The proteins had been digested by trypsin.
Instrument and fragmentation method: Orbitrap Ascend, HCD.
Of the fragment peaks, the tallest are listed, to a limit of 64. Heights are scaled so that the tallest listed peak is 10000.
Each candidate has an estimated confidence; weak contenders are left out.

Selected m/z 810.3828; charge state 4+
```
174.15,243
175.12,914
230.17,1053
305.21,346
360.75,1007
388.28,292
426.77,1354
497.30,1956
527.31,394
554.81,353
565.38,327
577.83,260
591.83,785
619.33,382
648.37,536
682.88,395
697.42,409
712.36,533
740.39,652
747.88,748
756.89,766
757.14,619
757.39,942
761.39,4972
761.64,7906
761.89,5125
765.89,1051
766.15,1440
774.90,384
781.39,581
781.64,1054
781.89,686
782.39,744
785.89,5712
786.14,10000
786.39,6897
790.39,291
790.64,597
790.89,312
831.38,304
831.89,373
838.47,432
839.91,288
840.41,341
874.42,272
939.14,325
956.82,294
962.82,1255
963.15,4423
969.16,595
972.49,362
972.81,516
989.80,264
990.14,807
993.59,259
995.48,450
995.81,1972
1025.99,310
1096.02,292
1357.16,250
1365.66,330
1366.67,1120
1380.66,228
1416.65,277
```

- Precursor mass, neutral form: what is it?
  Using (m/z − 1.00728) × 4, the mass is 3237.502 Da.

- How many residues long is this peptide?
  20 residues long.

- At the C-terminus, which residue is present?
  Arginine, symbol R.

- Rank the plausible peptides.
  (+304.21)-K(+304.21)DSNELS(+79.97)DS(+79.97)AGEEDSADLK(+304.21)R
P(correct): 0.99

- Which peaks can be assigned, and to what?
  {"175.12": "y1", "360.75": "y3^2", "993.59": "y6", "497.30": "y6^2", "554.81": "y7^2", "619.33": "y8^2", "712.36": "y10^2", "747.88": "y11^2", "831.38": "y12^2", "426.77": "b2^2", "527.31": "b4^2", "591.83": "b5^2", "648.37": "b6^2", "782.39": "y12-H3PO4^2", "839.91": "y13-H3PO4^2", "682.88": "b7-H3PO4^2", "740.39": "b8-H3PO4^2", "785.89": "prec-H3PO4^4", "305.21": "cleaved tag", "786.14": "prec-H3PO4^4 M+1", "786.39": "prec-H3PO4^4 M+2", "831.89": "y12^2 M+1", "840.41": "y13-H3PO4^2 M+1"}

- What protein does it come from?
  ATPase MORC2 (MORC2, Q9Y6X9, Homo sapiens), residues 771 to 790.

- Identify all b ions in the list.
  b2, b4, b5 and b6.

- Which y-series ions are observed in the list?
  y1, y3, y6, y7, y8, y10, y11 and y12.

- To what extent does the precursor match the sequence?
  The theoretical value, m/z 810.3888, yields a relative error of -7.4 ppm.